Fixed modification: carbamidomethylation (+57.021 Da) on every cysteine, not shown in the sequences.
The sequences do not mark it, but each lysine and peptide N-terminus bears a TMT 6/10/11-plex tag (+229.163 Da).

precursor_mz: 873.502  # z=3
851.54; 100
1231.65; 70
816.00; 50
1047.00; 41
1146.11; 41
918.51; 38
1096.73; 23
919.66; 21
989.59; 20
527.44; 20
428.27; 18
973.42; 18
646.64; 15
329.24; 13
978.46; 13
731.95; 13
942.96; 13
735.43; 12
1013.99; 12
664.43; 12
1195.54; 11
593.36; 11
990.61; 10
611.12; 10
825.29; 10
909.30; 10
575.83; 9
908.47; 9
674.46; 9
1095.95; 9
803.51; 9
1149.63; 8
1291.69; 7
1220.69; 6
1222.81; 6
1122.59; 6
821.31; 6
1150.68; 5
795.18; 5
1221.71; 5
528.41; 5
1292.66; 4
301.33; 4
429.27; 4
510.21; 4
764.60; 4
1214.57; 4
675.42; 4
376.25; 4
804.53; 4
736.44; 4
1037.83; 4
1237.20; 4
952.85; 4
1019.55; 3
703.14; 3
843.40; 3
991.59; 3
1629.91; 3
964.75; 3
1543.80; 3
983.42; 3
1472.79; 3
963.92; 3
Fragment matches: [(376.25, "y1+"), (593.36, "y3+"), (664.43, "y4+"), (735.43, "y5+"), (1149.63, "y7+"), (575.83, "y7++"), (1220.69, "y8+"), (611.12, "y8++"), (1291.69, "y9+"), (646.64, "y9++"), (703.14, "y10++"), (1629.91, "y13+"), (908.47, "y15++"), (973.42, "y16++"), (1047.00, "y17++"), (1095.95, "y18++"), (1146.11, "y19++"), (329.24, "b1+"), (428.27, "b2+"), (527.44, "b3+"), (674.46, "b4+"), (803.51, "b5+"), (918.51, "b6+"), (989.59, "b7+"), (1214.57, "b10+"), (942.96, "b15++"), (978.46, "b16++"), (1013.99, "b17++"), (1122.59, "b19++"), (301.33, "a1+"), (429.27, "b2+ isotope"), (528.41, "b3+ isotope"), (675.42, "b4+ isotope"), (736.44, "y5+ isotope"), (804.53, "b5+ isotope"), (919.66, "b6+ isotope"), (990.61, "b7+ isotope"), (1150.68, "y7+ isotope"), (1221.71, "y8+ isotope"), (1292.66, "y9+ isotope")]
Best candidate: VVVFEDAPAGIAAGKAAGCK (prob. 99%)
PTMs: only the fixed ones; Monoisotopic mass: 2617.4870 Da; Share of listed intensity explained: 57%; Measured neutral mass: 2617.484 Da

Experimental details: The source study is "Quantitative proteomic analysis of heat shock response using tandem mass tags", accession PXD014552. The sample was sourced from Saccharomyces cerevisiae. Sample conditions: run type: fraction series; method: TMT 2-plex, multinotch SPS-MS3, Orbitrap Fusion; fraction: super-fraction 12. The fragment scans are low resolution (about ±0.5 m/z).